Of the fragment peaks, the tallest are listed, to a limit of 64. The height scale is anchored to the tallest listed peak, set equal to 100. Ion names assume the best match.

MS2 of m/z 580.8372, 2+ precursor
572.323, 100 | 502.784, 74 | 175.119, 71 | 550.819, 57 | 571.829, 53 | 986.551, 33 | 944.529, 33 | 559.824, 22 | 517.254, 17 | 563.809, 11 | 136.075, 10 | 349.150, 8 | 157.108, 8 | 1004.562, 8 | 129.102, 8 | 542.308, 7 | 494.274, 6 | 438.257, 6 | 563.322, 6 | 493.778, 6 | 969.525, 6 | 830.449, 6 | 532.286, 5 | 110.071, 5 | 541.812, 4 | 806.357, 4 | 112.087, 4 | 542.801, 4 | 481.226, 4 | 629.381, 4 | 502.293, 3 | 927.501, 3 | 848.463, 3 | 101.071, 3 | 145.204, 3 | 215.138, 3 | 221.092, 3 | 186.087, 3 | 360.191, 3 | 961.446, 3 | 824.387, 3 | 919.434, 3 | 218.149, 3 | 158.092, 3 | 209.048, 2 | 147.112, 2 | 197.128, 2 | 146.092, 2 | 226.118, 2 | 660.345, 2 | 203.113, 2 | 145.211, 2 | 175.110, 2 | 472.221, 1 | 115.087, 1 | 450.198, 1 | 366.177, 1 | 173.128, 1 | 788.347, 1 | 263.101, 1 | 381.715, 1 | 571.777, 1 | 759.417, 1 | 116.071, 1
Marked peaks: 175.119 y1 +R; 629.381 y5; 1004.562 y8 +FVE; 502.784 y8^2; 532.286 b4; 660.345 b5 +Q; 759.417 b6 +V; 830.449 b7 +A; 986.551 b8 +R; 493.778 b8^2; 157.108 y1-H2O; 158.092 y1-NH3; 494.274 y8-NH3^2; 969.525 b8-NH3; 571.829 precursor-H2O^2; 572.323 precursor-NH3^2; 101.071 Imm-Q; 112.087 Imm-R-NH3
Candidate: RFVEQVARR [95%]
Modifications: none
Monoisotopic mass: 1159.6574 Da
Mass error: +2.1 ppm
Matched intensity: 59%
Backbone bonds with an ion: 6 of 8
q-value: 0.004

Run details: Biological source: Homo sapiens. Recorded for this sample: material: right atrium biopsy; clinical group: mitral valve regurgitation; fraction: 1. The proteins had been digested by trypsin. The mass spectrometer used was Q Exactive, with HCD as the fragmentation method.